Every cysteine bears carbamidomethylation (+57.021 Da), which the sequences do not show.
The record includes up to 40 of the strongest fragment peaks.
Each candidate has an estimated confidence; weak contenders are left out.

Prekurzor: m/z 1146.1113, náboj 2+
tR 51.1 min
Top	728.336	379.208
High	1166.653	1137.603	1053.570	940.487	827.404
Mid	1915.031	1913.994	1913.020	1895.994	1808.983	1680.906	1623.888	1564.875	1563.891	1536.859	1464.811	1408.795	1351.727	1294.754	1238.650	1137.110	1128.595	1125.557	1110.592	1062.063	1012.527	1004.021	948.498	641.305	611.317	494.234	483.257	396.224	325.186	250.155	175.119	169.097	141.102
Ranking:
  APVQSQGSQNKLLLVSFDGFR 0.99
PTMs: none
Calculated monoisotopic mass: 2290.2070 Da
Precursor mass error: +0.5 ppm
Matched intensity: 94%
Protein's organism: Homo sapiens
Precursor neutral mass: 2290.208 Da
Residues the ladder does not order: G19-F20
Annotation: y3 (379.208) | y6 (728.336) | prec-NH3 2+ (1137.603) | y8 (940.487) | y7 (827.404) | y9 (1053.570) | y10 (1166.653) | y15 (1680.906) | prec-H2O 2+ (1137.110) | PVQ internal (325.186) | b15 (1563.891) | y17 (1895.994) | b18 (1913.020) | y12 (1408.795) | b4 (396.224) | y17 2+ (948.498) | b13 (1351.727) | y20 2+ (1110.592) | y1 (175.119) | y18-NH3 2+ (1004.021) | b2 (169.097) | b12 (1238.650) | y5 (641.305) | y18 2+ (1012.527) | b6 (611.317) | b14 (1464.811) | b3-H2O (250.155) | y4 (494.234) | y11 (1294.754) | b11 (1125.557) | y14 (1623.888) | y16 (1808.983) | a2 (141.102) | y13 (1536.859) | b5 (483.257) | y19 2+ (1062.063)

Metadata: The sample material stems from Homo sapiens. Precursors were fragmented using HCD.